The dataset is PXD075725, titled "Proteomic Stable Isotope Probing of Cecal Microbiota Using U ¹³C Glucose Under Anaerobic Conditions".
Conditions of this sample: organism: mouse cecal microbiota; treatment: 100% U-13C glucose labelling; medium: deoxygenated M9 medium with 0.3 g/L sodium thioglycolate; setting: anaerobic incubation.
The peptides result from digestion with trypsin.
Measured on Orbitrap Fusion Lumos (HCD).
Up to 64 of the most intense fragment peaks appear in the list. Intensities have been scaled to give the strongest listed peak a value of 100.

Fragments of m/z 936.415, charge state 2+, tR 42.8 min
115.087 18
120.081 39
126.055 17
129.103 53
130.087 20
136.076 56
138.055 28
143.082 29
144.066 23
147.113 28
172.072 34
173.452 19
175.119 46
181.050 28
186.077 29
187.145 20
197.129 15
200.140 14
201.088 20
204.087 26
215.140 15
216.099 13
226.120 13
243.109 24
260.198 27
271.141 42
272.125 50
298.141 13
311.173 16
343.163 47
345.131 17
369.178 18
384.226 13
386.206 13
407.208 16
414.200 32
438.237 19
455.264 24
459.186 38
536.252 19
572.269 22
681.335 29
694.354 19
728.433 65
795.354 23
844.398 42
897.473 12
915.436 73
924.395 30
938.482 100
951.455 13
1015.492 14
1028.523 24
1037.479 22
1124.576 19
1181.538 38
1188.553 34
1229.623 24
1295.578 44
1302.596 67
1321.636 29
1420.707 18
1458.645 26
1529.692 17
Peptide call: AAEAAYNGSLEC[Carbamidomethyl]VETMR
Chance of being right: 99%
Monoisotopic mass: 1870.8189 Da
Bond coverage: 12 of 16
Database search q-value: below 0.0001
Precursor neutral mass: 1870.815 Da
Order taken from the database: G8-S9, C12-V13, T15-M16
Peak identities: 115.087 is a2, 136.076 is Y immonium, 143.082 is b2, 175.119 is y1, 272.125 is b3, 343.163 is b4, 386.206 is a5, 407.208 is y3, 414.200 is b5, 536.252 is y4, 795.354 is y6, 924.395 is y7, 1037.479 is y8, 1181.538 is y10, 1295.578 is y11, 1458.645 is y12, 1529.692 is y13